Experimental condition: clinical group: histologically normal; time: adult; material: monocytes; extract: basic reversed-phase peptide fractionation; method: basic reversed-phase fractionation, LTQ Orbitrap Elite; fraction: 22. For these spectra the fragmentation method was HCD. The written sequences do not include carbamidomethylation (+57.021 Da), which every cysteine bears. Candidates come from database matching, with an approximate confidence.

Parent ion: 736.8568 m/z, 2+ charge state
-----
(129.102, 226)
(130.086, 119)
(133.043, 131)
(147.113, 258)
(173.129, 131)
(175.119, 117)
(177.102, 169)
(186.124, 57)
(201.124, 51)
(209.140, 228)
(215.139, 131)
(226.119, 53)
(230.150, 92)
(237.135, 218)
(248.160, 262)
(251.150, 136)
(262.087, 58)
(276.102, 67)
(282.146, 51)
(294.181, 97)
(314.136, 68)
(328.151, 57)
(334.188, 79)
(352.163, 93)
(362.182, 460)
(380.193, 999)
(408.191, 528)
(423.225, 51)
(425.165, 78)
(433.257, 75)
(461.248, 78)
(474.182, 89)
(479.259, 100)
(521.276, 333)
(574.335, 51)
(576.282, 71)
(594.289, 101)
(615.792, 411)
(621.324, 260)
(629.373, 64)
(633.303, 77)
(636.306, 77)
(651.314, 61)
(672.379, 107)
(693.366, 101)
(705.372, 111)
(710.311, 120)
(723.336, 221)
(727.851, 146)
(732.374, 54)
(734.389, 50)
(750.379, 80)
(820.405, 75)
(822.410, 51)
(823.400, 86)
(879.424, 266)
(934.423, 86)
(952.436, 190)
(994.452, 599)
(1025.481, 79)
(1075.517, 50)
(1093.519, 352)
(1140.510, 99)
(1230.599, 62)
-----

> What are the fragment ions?
y1 = 147.113, y2 = 248.160, y3 = 408.191, y4 = 521.276, y5 = 636.306, y6 = 723.336, y7 = 822.410, y8 = 879.424, y9 = 994.452, y10 = 1093.519, y11 2+ = 615.792, b3 = 380.193, b4 = 479.259, b5 = 594.289, b6 = 651.314, b7 = 750.379, b9 = 952.436, y1-H2O = 129.102, y1-NH3 = 130.086, y2-H2O = 230.150, y10-H2O = 1075.517, b3-H2O = 362.182, b4-H2O = 461.248, b5-H2O = 576.282, b6-H2O = 633.303, b7-H2O = 732.374, b9-H2O = 934.423, a2 = 215.139, precursor-H2O 2+ = 727.851, internal HV-CO = 209.140, internal HV = 237.135, internal LH = 251.150, internal CT = 262.087, internal HVD = 352.163, C(cam) immonium = 133.043

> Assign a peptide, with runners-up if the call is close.
ELHVDGVSDICTK - 99%

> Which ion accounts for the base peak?
Ion b3 is the peak at m/z 380.193: the first 3 residues (ELH), charge 1+.

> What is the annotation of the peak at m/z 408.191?
The ion at m/z 408.191 is y3, corresponding to the last 3 residues (CTK), charge 1+.

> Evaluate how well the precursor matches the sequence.
Calc. m/z 736.8561, error +0.9 ppm.

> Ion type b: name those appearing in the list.
b3, b4, b5, b6, b7 and b9.